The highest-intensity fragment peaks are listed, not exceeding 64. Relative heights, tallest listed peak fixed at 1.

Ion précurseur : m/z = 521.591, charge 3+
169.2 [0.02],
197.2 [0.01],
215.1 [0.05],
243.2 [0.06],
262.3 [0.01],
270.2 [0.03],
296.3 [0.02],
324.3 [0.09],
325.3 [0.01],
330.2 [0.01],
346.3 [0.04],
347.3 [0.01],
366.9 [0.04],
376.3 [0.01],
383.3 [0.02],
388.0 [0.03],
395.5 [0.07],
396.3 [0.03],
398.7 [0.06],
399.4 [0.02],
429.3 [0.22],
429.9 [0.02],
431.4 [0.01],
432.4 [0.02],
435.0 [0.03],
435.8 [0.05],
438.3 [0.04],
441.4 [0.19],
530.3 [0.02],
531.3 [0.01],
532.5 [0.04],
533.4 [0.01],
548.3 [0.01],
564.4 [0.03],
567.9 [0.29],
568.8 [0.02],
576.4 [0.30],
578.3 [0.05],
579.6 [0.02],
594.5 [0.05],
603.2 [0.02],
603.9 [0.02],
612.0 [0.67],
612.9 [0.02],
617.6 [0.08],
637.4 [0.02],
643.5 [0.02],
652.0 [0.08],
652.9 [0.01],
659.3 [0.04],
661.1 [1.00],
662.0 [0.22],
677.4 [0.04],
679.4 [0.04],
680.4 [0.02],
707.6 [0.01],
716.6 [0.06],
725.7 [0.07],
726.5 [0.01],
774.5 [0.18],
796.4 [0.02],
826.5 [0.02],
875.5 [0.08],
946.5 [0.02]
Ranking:
- LESVAAMSQDEARR | 99%
Mods: none | Formula: C62H107N21O24S | Calculated monoisotopic mass: 1561.7519 Da | Bonds covered: 5 of 13 | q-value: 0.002 | Protein: Ribonuclease Y 1 (rny1, Q6MNQ3) | Neutral mass: 1561.751 Da | Residues the ladder does not order: S3-V4, A6-S8, Q9-R14
Explained peaks: 661.1 (y12^2+) | 567.9 (y10^2+) | 429.3 (b4) | 774.5 (y6) | 725.7 (y13^2+) | 395.5 (b8^2+) | 243.2 (b2) | 532.5 (y9^2+)

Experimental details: Sample conditions: organism: Bdellovibrio bacteriovorus; material: cells; extract: sucrose gradient top fraction (soluble cytosolic proteins); method: LTQ Orbitrap Velos, CID, 120 min stepped gradient. The protease here was trypsin. Precursors were fragmented using CID. Expect fragment mass errors of up to 0.5 m/z.